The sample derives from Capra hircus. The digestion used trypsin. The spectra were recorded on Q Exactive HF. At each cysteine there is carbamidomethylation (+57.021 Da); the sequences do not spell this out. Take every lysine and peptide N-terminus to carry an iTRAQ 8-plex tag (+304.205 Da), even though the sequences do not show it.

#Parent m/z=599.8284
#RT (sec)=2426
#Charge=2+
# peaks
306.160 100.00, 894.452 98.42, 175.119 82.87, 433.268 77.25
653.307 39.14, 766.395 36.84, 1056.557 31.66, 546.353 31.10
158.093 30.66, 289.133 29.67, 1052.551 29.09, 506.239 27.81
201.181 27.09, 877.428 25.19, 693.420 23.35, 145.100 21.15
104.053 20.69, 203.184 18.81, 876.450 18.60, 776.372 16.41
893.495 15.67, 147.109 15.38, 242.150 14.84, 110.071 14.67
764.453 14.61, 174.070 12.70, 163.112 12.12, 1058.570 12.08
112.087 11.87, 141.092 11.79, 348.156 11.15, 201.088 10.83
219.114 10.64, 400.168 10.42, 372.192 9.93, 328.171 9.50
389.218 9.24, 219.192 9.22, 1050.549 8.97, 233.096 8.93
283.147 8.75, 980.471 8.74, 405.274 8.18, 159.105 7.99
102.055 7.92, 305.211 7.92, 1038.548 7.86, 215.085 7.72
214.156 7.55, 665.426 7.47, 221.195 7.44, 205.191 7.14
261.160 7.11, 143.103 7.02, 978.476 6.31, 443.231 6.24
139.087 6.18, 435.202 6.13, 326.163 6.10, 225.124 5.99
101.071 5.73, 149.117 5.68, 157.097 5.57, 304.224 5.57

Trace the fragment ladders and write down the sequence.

The neutral mass calculated from the precursor m/z 599.8284 and charge 2+ is 1197.642 Da.

Stepping through the y ions from the C-terminus, beginning from water plus a proton (19.018):
y1 175.119: +156.101 = R
y2 306.160: +131.041 = M
y3 435.202: +129.042 = E
y4 506.239: +71.037 = A
y5 653.307: +147.068 = F
y6 766.395: +113.088 = L/I
From the last y ion up to MH+: 432.25 = Q with the terminal +304.21

In the b series, reading runs from the N-terminus and begins at a proton (1.007):
b1 433.268: +432.261 = Q with the terminal +304.21
b2 546.353: +113.085 = L/I
b3 693.420: +147.067 = F
b4 764.453: +71.033 = A
b5 893.495: +129.042 = E
Whole peptide (MH+, less water) minus the last b ion: 287.14 = maybe M + R, or T + W; order not shown

It matches QLFAEMR, which is 1197.648 Da by calculation. Note that the steps do not separate L from I.

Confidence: near certain
Ions assigned: 175.119 is y1; 306.160 is y2; 435.202 is y3; 506.239 is y4; 653.307 is y5; 766.395 is y6; 433.268 is b1; 546.353 is b2; 693.420 is b3; 764.453 is b4; 893.495 is b5; 158.093 is y1-NH3; 289.133 is y2-NH3; 405.274 is a1; 665.426 is a3; 201.088 is int AE; 219.114 is int FA; 261.160 is int LF; 348.156 is int FAE; 101.071 is imm. Q; 102.055 is imm. E; 104.053 is imm. M; 112.087 is imm. R-NH3; 305.211 is tag ion